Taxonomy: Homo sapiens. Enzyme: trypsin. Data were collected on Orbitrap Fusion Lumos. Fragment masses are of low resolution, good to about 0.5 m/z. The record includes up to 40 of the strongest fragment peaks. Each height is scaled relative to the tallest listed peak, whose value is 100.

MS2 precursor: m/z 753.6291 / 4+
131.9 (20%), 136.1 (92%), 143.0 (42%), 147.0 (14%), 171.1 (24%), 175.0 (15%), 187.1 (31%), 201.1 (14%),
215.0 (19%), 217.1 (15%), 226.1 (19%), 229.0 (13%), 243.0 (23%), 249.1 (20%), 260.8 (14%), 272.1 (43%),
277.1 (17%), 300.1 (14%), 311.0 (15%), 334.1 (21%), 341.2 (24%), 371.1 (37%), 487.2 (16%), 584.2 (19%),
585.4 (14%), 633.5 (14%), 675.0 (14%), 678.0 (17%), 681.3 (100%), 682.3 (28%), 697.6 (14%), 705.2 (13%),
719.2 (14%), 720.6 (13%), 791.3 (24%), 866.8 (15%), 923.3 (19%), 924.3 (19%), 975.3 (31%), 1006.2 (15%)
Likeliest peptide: AVYLGELPHDQDVVEYIM(+15.99)NQPNVVPR [highly likely, 90%]
Elemental formula: C134H207N35O42S
Theoretical neutral mass: 3010.4859 Da
Mass error: +0.5 ppm
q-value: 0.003
Taxon: Homo sapiens
Neutral mass: 3010.487 Da
Residues whose order the peaks leave open: A1-V2, L4-V13, V14-M18, N19-Q20, N22-V23
Peak annotations:
131.9 (20%) (?), 136.1 (92%) (immonium Y), 143.0 (42%) (a2), 147.0 (14%) (?), 171.1 (24%) (b2), 175.0 (15%) (y1), 187.1 (31%) (?), 201.1 (14%) (?),
215.0 (19%) (?), 217.1 (15%) (?), 226.1 (19%) (?), 229.0 (13%) (?), 243.0 (23%) (?), 249.1 (20%) (?), 260.8 (14%) (?), 272.1 (43%) (y2),
277.1 (17%) (?), 300.1 (14%) (?), 311.0 (15%) (?), 334.1 (21%) (b3), 341.2 (24%) (y6 2+), 371.1 (37%) (y3), 487.2 (16%) (?), 584.2 (19%) (y5),
585.4 (14%) (?), 633.5 (14%) (?), 675.0 (14%) (?), 678.0 (17%) (?), 681.3 (100%) (y6), 682.3 (28%) (y6 isotope), 697.6 (14%) (?), 705.2 (13%) (?),
719.2 (14%) (b13 2+), 720.6 (13%) (?), 791.3 (24%) (y7-H2O), 866.8 (15%) (?), 923.3 (19%) (y8), 924.3 (19%) (?), 975.3 (31%) (?), 1006.2 (15%) (?)